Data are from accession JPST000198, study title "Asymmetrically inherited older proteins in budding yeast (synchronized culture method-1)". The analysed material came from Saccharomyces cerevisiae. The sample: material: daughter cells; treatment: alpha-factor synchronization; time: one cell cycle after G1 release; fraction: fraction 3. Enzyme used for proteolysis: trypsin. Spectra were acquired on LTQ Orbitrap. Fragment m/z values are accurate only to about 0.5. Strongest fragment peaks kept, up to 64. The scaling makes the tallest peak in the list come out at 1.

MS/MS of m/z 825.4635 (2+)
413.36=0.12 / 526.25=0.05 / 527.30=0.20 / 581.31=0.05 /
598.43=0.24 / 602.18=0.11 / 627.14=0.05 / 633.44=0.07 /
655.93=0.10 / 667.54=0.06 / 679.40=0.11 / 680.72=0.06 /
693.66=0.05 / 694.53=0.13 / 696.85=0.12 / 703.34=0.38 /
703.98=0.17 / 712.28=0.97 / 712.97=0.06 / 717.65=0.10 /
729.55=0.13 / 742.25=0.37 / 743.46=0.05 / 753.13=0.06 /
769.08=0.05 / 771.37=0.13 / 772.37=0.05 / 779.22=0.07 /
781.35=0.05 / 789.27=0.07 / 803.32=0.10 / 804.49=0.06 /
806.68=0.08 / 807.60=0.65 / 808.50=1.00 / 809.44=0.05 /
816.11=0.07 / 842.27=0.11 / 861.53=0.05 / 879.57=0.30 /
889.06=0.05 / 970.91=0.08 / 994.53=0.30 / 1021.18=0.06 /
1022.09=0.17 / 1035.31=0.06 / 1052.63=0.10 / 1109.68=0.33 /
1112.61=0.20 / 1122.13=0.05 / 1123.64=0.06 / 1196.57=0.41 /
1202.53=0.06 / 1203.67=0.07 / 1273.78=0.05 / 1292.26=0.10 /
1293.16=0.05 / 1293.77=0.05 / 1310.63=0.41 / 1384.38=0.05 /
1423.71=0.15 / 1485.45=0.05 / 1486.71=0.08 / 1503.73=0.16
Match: IIINSDDAPIANFLK[Label:13C(6)], almost certain
Chemical formula: C69[13C]6H122N18O23
Theoretical neutral mass: 1648.9132 Da
Precursor mass error: -0.4 ppm
Bond coverage: 11 of 14
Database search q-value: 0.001
Order not shown by the fragments: P9-I10, F13-K15
Ions assigned:
413.36=0.12 [y3+] / 526.25=0.05 [?] / 527.30=0.20 [y4+] / 581.31=0.05 [y5-NH3+] /
598.43=0.24 [y5+] / 602.18=0.11 [?] / 627.14=0.05 [?] / 633.44=0.07 [?] /
655.93=0.10 [y12++] / 667.54=0.06 [?] / 679.40=0.11 [?] / 680.72=0.06 [?] /
693.66=0.05 [?] / 694.53=0.13 [?] / 696.85=0.12 [?] / 703.34=0.38 [y13-H2O++] /
703.98=0.17 [?] / 712.28=0.97 [y13++] / 712.97=0.06 [?] / 717.65=0.10 [?] /
729.55=0.13 [?] / 742.25=0.37 [?] / 743.46=0.05 [?] / 753.13=0.06 [?] /
769.08=0.05 [y14++] / 771.37=0.13 [b7+] / 772.37=0.05 [b7+ isotope] / 779.22=0.07 [?] /
781.35=0.05 [?] / 789.27=0.07 [?] / 803.32=0.10 [?] / 804.49=0.06 [?] /
806.68=0.08 [?] / 807.60=0.65 [?] / 808.50=1.00 [y7+] / 809.44=0.05 [y7+ isotope] /
816.11=0.07 [?] / 842.27=0.11 [b8+] / 861.53=0.05 [y8-H2O+] / 879.57=0.30 [y8+] /
889.06=0.05 [?] / 970.91=0.08 [?] / 994.53=0.30 [y9+] / 1021.18=0.06 [?] /
1022.09=0.17 [?] / 1035.31=0.06 [?] / 1052.63=0.10 [b10+] / 1109.68=0.33 [y10+] /
1112.61=0.20 [?] / 1122.13=0.05 [?] / 1123.64=0.06 [b11+] / 1196.57=0.41 [y11+] /
1202.53=0.06 [?] / 1203.67=0.07 [?] / 1273.78=0.05 [?] / 1292.26=0.10 [?] /
1293.16=0.05 [?] / 1293.77=0.05 [?] / 1310.63=0.41 [y12+] / 1384.38=0.05 [?] /
1423.71=0.15 [y13+] / 1485.45=0.05 [?] / 1486.71=0.08 [?] / 1503.73=0.16 [?]